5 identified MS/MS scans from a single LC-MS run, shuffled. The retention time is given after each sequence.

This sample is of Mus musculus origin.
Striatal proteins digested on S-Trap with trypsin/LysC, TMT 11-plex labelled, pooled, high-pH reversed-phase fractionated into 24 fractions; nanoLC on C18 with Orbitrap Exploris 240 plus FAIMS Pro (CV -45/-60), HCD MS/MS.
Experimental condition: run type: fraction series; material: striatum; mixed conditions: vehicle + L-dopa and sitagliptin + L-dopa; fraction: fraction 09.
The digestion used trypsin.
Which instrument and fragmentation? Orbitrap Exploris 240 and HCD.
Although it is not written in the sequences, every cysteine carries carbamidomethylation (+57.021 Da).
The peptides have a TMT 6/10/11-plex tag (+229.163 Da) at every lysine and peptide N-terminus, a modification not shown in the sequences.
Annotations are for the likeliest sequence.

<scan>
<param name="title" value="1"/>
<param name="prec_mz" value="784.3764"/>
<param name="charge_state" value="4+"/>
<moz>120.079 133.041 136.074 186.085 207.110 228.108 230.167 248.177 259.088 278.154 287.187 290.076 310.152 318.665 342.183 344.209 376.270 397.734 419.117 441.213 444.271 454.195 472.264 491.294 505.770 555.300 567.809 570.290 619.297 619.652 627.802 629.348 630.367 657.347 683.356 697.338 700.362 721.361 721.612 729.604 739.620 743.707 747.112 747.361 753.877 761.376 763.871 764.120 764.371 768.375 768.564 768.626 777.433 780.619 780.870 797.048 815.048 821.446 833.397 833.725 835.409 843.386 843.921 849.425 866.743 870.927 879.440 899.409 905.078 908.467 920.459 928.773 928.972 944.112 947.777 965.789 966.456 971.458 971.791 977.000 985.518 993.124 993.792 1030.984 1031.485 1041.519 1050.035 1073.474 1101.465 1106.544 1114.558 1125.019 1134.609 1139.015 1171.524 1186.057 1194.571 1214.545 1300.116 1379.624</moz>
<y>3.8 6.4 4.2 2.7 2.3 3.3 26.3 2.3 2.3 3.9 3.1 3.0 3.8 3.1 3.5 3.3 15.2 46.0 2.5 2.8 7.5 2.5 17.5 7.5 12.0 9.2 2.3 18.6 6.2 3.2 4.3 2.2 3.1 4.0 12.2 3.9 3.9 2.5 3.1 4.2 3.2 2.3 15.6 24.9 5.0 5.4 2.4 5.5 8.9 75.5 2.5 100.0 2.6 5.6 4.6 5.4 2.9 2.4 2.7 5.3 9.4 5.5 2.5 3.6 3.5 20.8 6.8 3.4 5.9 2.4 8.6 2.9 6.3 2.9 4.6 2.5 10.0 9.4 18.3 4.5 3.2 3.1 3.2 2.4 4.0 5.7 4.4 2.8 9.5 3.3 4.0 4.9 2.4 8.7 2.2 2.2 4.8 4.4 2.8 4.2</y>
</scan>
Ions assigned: 376.270 -> y1, 491.294 -> y2, 397.734 -> y4++, 505.770 -> y6++, 570.290 -> y7++, 627.802 -> y8++, 843.921 -> y11++, 879.440 -> y12++, 928.972 -> y13++, 619.652 -> y13+++, 985.518 -> y14++, 657.347 -> y14+++, 1050.035 -> y15++, 700.362 -> y15+++, 1114.558 -> y16++, 1194.571 -> y17++, 287.187 -> b1, 344.209 -> b2, 472.264 -> b3, 619.297 -> b4, 747.361 -> b5, 630.367 -> y3-NH3, 777.433 -> y4-NH3, 697.338 -> y9-NH3++, 753.877 -> y10-NH3++, 835.409 -> y11-NH3++, 870.927 -> y12-NH3++, 920.459 -> y13-NH3++, 977.000 -> y14-NH3++, 1041.519 -> y15-NH3++, 1186.057 -> y17-NH3++, 555.300 -> b4-CH4SO, 683.356 -> b5-CH4SO, 843.386 -> b6-CH4SO, 1101.465 -> b8-CH4SO, 1214.545 -> b9-CH4SO, 444.271 -> a3, 768.375 -> p-CH4SO++++, 419.117 -> internal-CEE, 120.079 -> immonium F, 133.041 -> immonium C(cam), 136.074 -> immonium Y, 230.167 -> cleaved tag, 768.626 -> p-CH4SO++++ isotope
Candidates, best first:
  GGQM(ox)QCEELVAYLRDESEFRDK [confident, 99%]
Eluted at 71.5 min

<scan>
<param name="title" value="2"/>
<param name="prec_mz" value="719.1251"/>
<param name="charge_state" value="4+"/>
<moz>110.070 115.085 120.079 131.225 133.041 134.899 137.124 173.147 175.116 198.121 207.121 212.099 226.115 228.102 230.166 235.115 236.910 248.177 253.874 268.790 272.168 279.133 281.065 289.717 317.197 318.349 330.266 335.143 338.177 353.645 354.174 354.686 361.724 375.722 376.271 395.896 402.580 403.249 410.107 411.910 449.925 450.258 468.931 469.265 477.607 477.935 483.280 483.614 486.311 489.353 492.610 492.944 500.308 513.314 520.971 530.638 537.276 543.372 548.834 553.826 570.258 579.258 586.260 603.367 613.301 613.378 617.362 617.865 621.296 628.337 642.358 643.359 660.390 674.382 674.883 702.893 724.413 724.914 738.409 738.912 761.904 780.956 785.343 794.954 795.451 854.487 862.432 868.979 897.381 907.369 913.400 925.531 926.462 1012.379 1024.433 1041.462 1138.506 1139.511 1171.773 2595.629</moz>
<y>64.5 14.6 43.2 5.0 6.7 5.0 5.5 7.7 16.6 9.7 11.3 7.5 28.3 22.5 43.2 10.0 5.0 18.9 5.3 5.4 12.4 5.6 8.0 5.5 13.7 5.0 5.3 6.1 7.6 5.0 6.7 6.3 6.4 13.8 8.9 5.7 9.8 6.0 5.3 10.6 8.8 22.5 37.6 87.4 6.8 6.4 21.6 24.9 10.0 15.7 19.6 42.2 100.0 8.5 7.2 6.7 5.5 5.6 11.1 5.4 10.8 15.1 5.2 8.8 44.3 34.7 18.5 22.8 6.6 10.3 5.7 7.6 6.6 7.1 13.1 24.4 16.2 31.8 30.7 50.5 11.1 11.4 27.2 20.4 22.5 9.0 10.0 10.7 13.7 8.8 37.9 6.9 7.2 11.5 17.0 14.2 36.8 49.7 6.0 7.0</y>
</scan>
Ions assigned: 175.116 -> y1, 338.177 -> y2, 613.301 -> y4, 785.343 -> y6, 913.400 -> y7, 1041.462 -> y8, 1138.506 -> y9, 317.197 -> b1, 513.314 -> b3, 642.358 -> b4, 500.308 -> b5++, 548.834 -> b6++, 617.362 -> b7++, 411.910 -> b7+++, 674.382 -> b8++, 449.925 -> b8+++, 702.893 -> b9++, 468.931 -> b9+++, 738.409 -> b10++, 492.610 -> b10+++, 794.954 -> b11++, 1024.433 -> y8-NH3, 354.174 -> internal-PQQ, 110.070 -> immonium H, 120.079 -> immonium F, 230.166 -> cleaved tag, 617.865 -> b7++ isotope, 738.912 -> b10++ isotope, 795.451 -> b11++ isotope, 1139.511 -> y9 isotope
Candidates, best first:
  SPVEKPHNGALFPQQGDFQYR [confident, 99%]
Eluted at 55.6 min

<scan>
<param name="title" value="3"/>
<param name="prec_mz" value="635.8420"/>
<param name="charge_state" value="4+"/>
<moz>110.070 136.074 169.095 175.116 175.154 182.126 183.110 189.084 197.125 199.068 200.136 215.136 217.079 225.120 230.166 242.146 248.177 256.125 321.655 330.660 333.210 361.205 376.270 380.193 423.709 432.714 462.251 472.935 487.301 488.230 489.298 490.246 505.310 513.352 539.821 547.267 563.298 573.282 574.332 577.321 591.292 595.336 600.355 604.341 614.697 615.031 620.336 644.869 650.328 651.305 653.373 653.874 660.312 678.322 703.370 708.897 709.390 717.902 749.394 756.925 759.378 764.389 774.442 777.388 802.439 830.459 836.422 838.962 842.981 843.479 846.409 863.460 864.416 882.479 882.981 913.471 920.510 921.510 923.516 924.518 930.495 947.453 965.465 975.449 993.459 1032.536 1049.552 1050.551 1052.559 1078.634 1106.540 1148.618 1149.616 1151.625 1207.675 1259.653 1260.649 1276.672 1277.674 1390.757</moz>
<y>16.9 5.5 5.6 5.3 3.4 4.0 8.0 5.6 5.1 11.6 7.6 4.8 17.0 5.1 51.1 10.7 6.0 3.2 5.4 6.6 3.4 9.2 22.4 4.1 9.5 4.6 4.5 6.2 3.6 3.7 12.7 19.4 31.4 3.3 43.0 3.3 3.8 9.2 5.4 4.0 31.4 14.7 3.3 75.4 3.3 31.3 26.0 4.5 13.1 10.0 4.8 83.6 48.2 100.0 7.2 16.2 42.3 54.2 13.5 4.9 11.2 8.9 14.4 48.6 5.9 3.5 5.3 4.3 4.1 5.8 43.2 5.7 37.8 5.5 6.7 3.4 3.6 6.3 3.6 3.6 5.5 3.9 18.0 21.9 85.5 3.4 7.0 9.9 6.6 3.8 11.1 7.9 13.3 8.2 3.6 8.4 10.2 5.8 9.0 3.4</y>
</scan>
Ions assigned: 376.270 -> y1, 505.310 -> y2, 620.336 -> y3, 489.298 -> y4++, 1078.634 -> y5, 539.821 -> y5++, 1207.675 -> y6, 604.341 -> y6++, 653.874 -> y7++, 717.902 -> y8++, 774.442 -> y9++, 838.962 -> y10++, 882.479 -> y11++, 361.205 -> b1, 490.246 -> b2, 591.292 -> b3, 678.322 -> b4, 777.388 -> b5, 864.416 -> b6, 993.459 -> b7, 1106.540 -> b8, 487.301 -> y2-H2O, 595.336 -> y6-H2O++, 644.869 -> y7-H2O++, 708.897 -> y8-H2O++, 709.390 -> y8-NH3++, 830.459 -> y10-NH3++, 573.282 -> b3-H2O, 660.312 -> b4-H2O, 759.378 -> b5-H2O, 846.409 -> b6-H2O, 975.449 -> b7-H2O, 333.210 -> a1, 462.251 -> a2, 563.298 -> a3, 650.328 -> a4, 749.394 -> a5, 836.422 -> a6, 965.465 -> a7, 189.084 -> internal-TS, 199.068 -> internal-SE-H2O, 217.079 -> internal-SE, 242.146 -> internal-IQ, 574.332 -> internal-TKD, 703.370 -> internal-ETKD, 230.166 -> cleaved tag, 882.981 -> y11++ isotope
Candidates, best first:
  METSVSEIQVETKDEK [confident, 99%]
Eluted at 57.6 min

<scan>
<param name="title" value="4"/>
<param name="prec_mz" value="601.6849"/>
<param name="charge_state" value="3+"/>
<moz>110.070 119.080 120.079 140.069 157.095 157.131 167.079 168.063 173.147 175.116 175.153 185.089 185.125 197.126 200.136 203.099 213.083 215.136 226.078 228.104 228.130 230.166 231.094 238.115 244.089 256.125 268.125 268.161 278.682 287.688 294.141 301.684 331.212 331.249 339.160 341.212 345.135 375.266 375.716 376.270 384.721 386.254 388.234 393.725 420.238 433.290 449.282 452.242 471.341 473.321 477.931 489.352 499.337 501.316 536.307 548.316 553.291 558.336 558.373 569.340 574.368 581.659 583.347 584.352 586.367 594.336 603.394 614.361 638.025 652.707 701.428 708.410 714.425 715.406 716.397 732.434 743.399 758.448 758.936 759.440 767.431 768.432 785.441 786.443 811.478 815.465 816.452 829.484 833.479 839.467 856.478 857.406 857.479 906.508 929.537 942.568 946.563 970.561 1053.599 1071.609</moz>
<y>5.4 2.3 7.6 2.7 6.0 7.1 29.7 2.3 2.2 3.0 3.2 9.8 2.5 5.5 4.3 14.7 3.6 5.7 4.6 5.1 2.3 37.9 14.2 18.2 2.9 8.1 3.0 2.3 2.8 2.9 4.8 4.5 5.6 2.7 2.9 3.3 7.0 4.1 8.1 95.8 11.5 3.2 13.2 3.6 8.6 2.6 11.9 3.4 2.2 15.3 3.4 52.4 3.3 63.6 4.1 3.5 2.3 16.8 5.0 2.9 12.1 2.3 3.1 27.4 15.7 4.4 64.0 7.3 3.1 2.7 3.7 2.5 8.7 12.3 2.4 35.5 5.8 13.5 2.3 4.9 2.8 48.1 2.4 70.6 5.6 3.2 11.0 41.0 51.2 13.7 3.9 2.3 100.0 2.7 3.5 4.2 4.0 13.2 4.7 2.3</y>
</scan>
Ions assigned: 376.270 -> y1, 489.352 -> y2, 603.394 -> y3, 732.434 -> y4, 833.479 -> y5, 946.563 -> y6, 708.410 -> y11++, 331.212 -> b1, 388.234 -> b2, 501.316 -> b3, 786.443 -> b6, 857.479 -> b7, 970.561 -> b8, 1071.609 -> b9, 471.341 -> y2-H2O, 586.367 -> y3-NH3, 714.425 -> y4-H2O, 715.406 -> y4-NH3, 815.465 -> y5-H2O, 816.452 -> y5-NH3, 929.537 -> y6-NH3, 584.352 -> b4-H2O, 768.432 -> b6-H2O, 839.467 -> b7-H2O, 1053.599 -> b9-H2O, 473.321 -> a3, 758.448 -> a6, 829.484 -> a7, 942.568 -> a8, 157.095 -> internal-PS-CO, 157.131 -> internal-AI-CO, 167.079 -> internal-PS-H2O, 185.089 -> internal-PS, 185.125 -> internal-AI, 197.126 -> internal-LT-H2O, 200.136 -> internal-NL-CO, 203.099 -> internal-TE-CO, 213.083 -> internal-TE-H2O, 215.136 -> internal-LT, 226.078 -> internal-EN-H2O, 228.130 -> internal-NL, 231.094 -> internal-TE, 238.115 -> internal-PSA-H2O, 244.089 -> internal-EN, 256.125 -> internal-PSA, 345.135 -> internal-TEN, 230.166 -> cleaved tag
Candidates, best first:
  TGLTPSAITENLK [confident, 99%]
Eluted at 71.8 min

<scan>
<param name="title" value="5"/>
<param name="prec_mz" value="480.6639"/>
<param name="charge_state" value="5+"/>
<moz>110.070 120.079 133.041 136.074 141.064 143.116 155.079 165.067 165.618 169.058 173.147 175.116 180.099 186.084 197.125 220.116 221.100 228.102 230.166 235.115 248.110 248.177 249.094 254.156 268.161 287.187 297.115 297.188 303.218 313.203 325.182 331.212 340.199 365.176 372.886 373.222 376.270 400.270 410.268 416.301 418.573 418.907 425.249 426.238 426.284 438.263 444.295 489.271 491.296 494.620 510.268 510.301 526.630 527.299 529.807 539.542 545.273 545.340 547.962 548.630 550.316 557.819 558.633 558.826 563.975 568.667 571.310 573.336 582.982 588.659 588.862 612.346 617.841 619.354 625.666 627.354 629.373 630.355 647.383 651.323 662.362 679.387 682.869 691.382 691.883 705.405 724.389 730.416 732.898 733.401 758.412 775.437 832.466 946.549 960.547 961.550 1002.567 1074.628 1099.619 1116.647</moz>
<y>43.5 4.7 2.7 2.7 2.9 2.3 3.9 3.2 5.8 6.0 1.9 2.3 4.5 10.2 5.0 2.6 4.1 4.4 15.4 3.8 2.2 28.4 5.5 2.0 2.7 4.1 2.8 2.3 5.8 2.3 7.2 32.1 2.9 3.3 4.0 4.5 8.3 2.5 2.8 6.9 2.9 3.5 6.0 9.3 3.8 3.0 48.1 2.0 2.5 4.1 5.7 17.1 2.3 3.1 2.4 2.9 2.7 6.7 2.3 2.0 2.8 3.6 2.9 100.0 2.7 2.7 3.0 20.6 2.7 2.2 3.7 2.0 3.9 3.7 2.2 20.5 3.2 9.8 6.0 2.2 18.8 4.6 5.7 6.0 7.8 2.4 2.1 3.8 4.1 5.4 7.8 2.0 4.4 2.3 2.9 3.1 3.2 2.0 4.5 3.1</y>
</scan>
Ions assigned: 175.116 -> y1, 426.238 -> y4, 679.387 -> y6, 340.199 -> y6++, 425.249 -> y8++, 510.301 -> y10++, 1116.647 -> y11, 558.826 -> y11++, 372.886 -> y11+++, 627.354 -> y12++, 418.573 -> y12+++, 691.382 -> y13++, 510.268 -> y14+++, 547.962 -> y15+++, 331.212 -> b1, 444.295 -> b2, 573.336 -> b3, 630.355 -> b4, 758.412 -> b5, 254.156 -> y2-H2O, 662.362 -> y6-NH3, 775.437 -> y7-NH3, 832.466 -> y8-NH3, 1002.567 -> y10-NH3, 1099.619 -> y11-NH3, 550.316 -> y11-NH3++, 682.869 -> y13-NH3++, 426.284 -> b2-H2O, 612.346 -> b4-H2O, 303.218 -> a1, 416.301 -> a2, 545.340 -> a3, 730.416 -> a5, 155.079 -> internal-PG, 186.084 -> internal-GQ, 235.115 -> internal-HP, 268.161 -> internal-PGL, 325.182 -> internal-PGLG, 438.263 -> internal-PGLGI, 110.070 -> immonium H, 230.166 -> cleaved tag, 373.222 -> y11+++ isotope, 418.907 -> y12+++ isotope, 691.883 -> y13++ isotope
Candidates, best first:
  TLEGQLM(ox)QHPGLGIPRPGPR [confident, 99%]
Eluted at 50.9 min